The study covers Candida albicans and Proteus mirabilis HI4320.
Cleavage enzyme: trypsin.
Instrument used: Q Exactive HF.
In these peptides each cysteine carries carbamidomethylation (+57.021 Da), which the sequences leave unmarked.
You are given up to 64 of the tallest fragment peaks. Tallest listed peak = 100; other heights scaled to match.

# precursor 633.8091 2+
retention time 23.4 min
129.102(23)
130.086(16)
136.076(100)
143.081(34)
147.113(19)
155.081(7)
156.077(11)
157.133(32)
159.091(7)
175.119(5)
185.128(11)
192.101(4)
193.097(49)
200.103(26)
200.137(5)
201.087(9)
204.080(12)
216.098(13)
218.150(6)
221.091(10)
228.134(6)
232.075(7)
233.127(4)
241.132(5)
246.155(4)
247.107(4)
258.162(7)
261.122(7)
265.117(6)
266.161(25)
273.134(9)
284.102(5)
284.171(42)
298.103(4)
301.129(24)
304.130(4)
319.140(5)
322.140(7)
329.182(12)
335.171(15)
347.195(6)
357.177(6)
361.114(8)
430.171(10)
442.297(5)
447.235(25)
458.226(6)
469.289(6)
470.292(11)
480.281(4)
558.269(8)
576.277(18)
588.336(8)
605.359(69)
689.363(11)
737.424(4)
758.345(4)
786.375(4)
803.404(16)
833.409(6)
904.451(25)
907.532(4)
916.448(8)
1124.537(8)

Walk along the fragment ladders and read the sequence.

Precursor (2+) at m/z 633.8091: neutral mass 1265.604 Da.

y ladder, read from the C-terminal end, beginning with water plus a proton (19.018):
y1 147.113: +128.095 = K
y2 284.171: +137.058 = H
y3 447.235: +163.064 = Y
y4 576.277: +129.042 = E
y5 689.363: +113.086 = L/I
y6 803.404: +114.041 = N
y7 904.451: +101.047 = T
y9 1124.537: +220.086 = perhaps G + Y (order unknown)
MH+ - last y ion: 142.07 = maybe A + A

With a proton (1.007) as the starting point, the b ladder from the N-terminus reads:
b2 143.081: +142.074 = maybe A + A
b3 200.103: +57.022 = G

Between the cleavages of b 200.103 and y 904.451, by the precursor mass: 163.06 = Y

That gives <gap 142.074>GYTNLEYHK; these steps do not settle the rest. Mass does not tell L from I, so L stands for either.

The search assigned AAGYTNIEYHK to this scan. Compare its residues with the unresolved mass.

AA accounts for the 142.074 gap (calc. 142.074).
The whole peptide comes to 1265.604 Da, against 1265.604 measured.

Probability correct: 99%
Assignments: 129.10 y1-H2O, 130.09 y1-NH3, 136.08 Imm-Y, 143.08 b2, 147.11 y1, 200.10 b3, 266.16 y2-H2O, 284.17 y2, 304.13 GYT-H2O internal, 322.14 GYT internal, 329.18 TNI internal, 357.18 NIE internal, 430.17 EYH internal, 447.24 y3, 458.23 TNIE internal, 558.27 y4-H2O, 576.28 y4, 689.36 y5, 786.38 y6-NH3, 803.40 y6, 904.45 y7, 1124.54 y9